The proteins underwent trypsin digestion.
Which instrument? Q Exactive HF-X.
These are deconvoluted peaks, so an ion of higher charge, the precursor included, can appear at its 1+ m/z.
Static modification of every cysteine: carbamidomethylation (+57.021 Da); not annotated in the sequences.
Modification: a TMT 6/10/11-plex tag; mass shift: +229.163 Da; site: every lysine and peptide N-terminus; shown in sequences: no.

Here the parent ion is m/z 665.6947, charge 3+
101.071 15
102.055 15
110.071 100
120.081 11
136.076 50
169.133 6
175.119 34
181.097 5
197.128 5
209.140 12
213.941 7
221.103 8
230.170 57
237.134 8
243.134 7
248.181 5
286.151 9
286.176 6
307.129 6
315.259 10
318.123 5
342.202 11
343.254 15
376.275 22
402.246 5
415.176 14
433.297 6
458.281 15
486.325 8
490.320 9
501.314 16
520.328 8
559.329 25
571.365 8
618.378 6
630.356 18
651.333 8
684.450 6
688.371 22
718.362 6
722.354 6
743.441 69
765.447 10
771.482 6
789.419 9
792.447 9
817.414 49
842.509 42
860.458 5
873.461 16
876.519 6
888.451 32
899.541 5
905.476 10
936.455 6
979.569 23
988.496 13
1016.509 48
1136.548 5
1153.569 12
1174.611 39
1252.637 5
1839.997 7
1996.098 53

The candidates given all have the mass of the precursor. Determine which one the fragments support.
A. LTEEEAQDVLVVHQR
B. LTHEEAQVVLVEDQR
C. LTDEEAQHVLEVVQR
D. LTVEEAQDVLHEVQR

C = LTDEEAQHVLEVVQR. Matches among the b and y ions: 2 for A, 2 for B, 15 for C and 3 for D.

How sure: confident, 98%
Assigned peaks: imm(Q) (101.071); imm(E) (102.055); imm(H) (110.071); y1 (175.119); int HV-CO (209.140); cleaved tag (230.170); int HV (237.134); int LE (243.134); y2-NH3 (286.151); a1 (315.259); int VLE (342.202); b1 (343.254); y3 (402.246); y4 (501.314); b3 (559.329); y5 (630.356); b4 (688.371); y6 (743.441); a5 (789.419); b5 (817.414); y7 (842.509); a6 (860.458); b6 (888.451); y8 (979.569); b7 (1016.509); b8-NH3 (1136.548); b8 (1153.569); b9 (1252.637)